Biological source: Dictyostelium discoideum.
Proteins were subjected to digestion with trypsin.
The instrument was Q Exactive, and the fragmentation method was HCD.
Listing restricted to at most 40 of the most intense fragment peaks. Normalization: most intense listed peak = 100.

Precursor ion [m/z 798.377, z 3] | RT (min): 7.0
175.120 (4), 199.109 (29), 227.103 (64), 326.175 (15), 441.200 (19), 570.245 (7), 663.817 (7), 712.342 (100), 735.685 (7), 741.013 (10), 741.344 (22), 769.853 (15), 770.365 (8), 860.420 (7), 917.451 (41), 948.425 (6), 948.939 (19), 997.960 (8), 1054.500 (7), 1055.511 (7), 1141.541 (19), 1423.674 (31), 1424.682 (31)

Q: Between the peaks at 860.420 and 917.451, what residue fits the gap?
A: The difference is 57.031, which corresponds to glycine (G), residue mass 57.021.

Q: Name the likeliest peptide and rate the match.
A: TAPEVDEIDPGQSHGFFEVYR
Estimated confidence: confident
Other candidates: none

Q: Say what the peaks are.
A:
* 175.120 = y1
* 199.109 = int PE-CO
* 227.103 = int PE
* 441.200 = int PEVD
* 663.817 = y11(2+)
* 712.342 = y12(2+)
* 741.013 = y19(3+)
* 741.344 = y19(3+) iso1
* 769.853 = y13(2+)
* 860.420 = y6
* 917.451 = y7
* 948.425 = y16(2+)
* 997.960 = y17(2+)
* 1054.500 = y8
* 1055.511 = y8 iso1
* 1141.541 = y9
* 1423.674 = y12
* 1424.682 = y12 iso1